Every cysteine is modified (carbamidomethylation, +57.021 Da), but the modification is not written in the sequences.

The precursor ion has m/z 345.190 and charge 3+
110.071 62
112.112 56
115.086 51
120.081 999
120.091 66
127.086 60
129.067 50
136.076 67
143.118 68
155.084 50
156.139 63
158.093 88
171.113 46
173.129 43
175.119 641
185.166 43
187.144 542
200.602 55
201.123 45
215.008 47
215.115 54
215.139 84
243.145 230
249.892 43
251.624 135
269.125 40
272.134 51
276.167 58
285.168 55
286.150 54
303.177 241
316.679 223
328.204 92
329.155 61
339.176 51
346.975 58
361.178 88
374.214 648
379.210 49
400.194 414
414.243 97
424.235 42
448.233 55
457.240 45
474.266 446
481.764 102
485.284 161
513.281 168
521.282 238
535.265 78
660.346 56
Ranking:
#1 AGRDIFAQR [secure, 99%]
Modifications: none | Chemical formula: C44H72N16O13 | Monoisotopic mass: 1032.5465 Da | Bonds covered: 8 of 8 | From protein: Glycine amidinotransferase, mitochondrial (GATM, P50440) | Location: 261-269 | Protein's organism: Homo sapiens | Precursor neutral mass: 1032.548 Da | Order not fixed by the main ion series: none
Labelled peaks:
| m/z | ion |
|---|---|
| 175.119 | y_1 |
| 303.177 | y_2 |
| 374.214 | y_3 |
| 521.282 | y_4 |
| 481.764 | y_8²⁺ |
| 129.067 | b_2 |
| 285.168 | b_3 |
| 400.194 | b_4 |
| 200.602 | b_4²⁺ |
| 513.281 | b_5 |
| 660.346 | b_6 |
| 158.093 | y_1-NH3 |
| 286.150 | y_2-NH3 |
| 485.284 | a_5 |
| 272.134 | internal RD |
| 329.155 | internal GRD |
| 120.081 | imm. F |

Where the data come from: Organism(s): Homo sapiens. Recorded for this sample: material: laser-microdissected kidney biopsy tissue (FFPE); clinical group: idiopathic nephrotic syndrome. Enzymatic digestion was performed using trypsin. Fragmentation by HCD; spectra measured on Orbitrap Exploris 480.